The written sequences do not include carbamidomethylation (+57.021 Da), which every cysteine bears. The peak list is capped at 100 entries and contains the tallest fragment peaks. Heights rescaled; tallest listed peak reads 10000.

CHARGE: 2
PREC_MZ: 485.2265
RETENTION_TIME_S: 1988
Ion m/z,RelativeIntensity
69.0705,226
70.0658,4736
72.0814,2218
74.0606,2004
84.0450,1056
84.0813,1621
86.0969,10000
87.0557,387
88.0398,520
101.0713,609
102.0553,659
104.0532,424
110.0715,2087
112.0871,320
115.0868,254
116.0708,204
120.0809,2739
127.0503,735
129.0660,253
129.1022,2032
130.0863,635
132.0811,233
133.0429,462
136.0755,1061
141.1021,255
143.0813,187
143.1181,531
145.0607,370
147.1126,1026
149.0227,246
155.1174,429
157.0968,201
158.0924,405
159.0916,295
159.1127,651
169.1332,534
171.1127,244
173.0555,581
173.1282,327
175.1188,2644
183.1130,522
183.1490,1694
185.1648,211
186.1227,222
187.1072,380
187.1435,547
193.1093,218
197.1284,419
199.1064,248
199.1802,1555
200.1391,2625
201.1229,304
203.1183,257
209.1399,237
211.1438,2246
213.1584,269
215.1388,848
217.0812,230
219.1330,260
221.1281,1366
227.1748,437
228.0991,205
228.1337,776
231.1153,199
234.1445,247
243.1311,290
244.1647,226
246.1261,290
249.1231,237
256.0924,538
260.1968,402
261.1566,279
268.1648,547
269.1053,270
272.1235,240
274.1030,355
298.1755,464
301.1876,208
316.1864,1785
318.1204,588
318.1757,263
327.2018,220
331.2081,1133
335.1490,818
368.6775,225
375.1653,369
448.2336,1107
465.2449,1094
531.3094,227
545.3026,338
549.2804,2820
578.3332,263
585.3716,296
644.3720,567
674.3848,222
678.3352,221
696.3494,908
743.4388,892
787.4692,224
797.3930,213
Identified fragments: 175.1188 y1, 335.1490 y2, 448.2336 y3, 549.2804 y4, 696.3494 y5, 797.3930 y6, 173.0555 b2, 274.1030 b3, 158.0924 y1-NH3, 318.1204 y2-NH3, 678.3352 y5-H2O, 256.0924 b3-H2O, 145.0607 a2, 74.0606 Imm-T, 86.0969 Imm-L/I, 88.0398 Imm-D, 112.0871 Imm-R-NH3, 120.0809 Imm-F, 133.0429 Imm-C(cam)
Suggested sequence: GDTFTLCR (almost certain)
Modifications: only the fixed ones; Chemical formula: C40H64N12O14S; Calculated mass: 968.4386 Da; Precursor error: -0.1 ppm; Matched intensity: 34%; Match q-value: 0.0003; Measured neutral mass: 968.438 Da; Stretches of unproven order: G1-D2
Likely also present: NIVVVDGVR (2+, m/z 485.79): 228.1337 b2, 327.2018 b3, 331.2081 y3, 545.3026 y5, 644.3720 y6, 743.4388 y7

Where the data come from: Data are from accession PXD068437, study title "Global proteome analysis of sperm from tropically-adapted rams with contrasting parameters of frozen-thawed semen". Sampled organism(s): Ovis aries. Sample conditions: strain: hair sheep. Enzyme: trypsin. Note that the instrument was Q Exactive Plus.